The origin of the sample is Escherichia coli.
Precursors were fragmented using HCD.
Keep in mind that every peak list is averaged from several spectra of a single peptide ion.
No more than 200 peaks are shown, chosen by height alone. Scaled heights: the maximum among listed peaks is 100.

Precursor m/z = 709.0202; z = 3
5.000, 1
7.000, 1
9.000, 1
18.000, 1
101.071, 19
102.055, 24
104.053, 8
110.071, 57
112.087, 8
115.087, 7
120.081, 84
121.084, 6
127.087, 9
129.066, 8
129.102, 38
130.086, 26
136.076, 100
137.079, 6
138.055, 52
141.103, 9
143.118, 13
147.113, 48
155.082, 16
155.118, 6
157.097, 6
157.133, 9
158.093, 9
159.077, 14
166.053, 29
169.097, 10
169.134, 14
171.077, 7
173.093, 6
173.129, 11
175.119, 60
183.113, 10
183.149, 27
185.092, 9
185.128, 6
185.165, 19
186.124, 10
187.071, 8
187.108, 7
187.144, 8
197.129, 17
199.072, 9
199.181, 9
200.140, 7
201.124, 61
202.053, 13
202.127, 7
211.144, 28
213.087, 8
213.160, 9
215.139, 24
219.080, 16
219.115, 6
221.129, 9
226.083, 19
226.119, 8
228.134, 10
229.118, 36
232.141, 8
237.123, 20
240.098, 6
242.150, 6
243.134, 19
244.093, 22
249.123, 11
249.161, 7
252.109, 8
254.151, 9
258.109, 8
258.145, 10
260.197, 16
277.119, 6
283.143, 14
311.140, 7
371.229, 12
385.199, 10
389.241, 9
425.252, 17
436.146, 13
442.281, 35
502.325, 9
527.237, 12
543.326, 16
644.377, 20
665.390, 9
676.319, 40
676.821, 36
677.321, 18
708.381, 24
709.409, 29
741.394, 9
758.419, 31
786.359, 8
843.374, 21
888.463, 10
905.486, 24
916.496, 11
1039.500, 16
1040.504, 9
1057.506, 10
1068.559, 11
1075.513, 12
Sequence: GAFHNTTGGLTYFNTTPLGR
Match confidence: 99%
Could also be: -
Matched intensity: 35%; From protein: Argininosuccinate synthase (argG, P0A6E4); Residues: 88-107; Species: Escherichia coli; Residues whose order the peaks leave open: G1-A2, F3-N5, T6-G8, L10-T11, P17-L18
Ions assigned:
* 136.076 = imm. Y
* 120.081 = imm. F
* 175.119 = y1
* 110.071 = imm. H
* 442.281 = y4
* 758.419 = y7
* 905.486 = y8
* 843.374 = b9
* 644.377 = y6
* 101.071 = a2
* 425.252 = y4-NH3
* 1039.500 = b11-H2O
* 543.326 = y5
* 527.237 = b5
* 1068.559 = y9
* 228.134 = internal GGL
* 888.463 = y8-NH3
* 1057.506 = b11
* 158.093 = y1-NH3
* 741.394 = y7-NH3
* 1040.504 = b11-H2O isotope
* 232.141 = y2
* 112.087 = imm. R-NH3
* 786.359 = b8
* 129.066 = b2
* 137.079 = imm. Y isotope
* 121.084 = imm. F isotope